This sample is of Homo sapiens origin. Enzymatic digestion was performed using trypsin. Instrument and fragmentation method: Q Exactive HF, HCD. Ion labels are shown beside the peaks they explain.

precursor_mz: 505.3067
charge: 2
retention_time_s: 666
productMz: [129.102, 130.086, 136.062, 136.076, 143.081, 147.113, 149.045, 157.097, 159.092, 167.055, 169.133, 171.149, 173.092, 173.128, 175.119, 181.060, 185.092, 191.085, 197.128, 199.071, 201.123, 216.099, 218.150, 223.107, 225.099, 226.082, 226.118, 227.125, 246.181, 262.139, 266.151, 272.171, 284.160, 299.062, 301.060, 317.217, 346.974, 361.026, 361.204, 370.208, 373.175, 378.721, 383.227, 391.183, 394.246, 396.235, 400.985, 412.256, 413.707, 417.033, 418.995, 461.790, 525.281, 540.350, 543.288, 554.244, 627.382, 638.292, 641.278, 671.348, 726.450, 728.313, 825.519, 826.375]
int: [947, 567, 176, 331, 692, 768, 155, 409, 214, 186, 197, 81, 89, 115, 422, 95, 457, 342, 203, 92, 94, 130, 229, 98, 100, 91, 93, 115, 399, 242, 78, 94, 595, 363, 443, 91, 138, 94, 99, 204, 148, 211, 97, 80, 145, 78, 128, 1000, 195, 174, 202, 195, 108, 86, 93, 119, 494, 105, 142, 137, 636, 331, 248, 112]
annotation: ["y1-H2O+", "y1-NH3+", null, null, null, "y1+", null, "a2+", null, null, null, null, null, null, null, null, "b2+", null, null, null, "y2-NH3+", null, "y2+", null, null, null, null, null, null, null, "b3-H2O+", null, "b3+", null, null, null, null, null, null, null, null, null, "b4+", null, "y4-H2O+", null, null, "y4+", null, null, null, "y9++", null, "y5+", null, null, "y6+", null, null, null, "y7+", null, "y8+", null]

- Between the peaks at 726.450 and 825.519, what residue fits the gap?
  Gap 99.069: valine (V), residue mass 99.068.

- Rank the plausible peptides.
  SPVVSKPPAK
Reliability: very high, 99%
Could also be: n/a

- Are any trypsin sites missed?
  No site was missed.

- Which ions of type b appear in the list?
  b2, b3 and b4.

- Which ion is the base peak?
  Identity of m/z 412.256: y4+ - the last 4 residues (PPAK), charge 1+.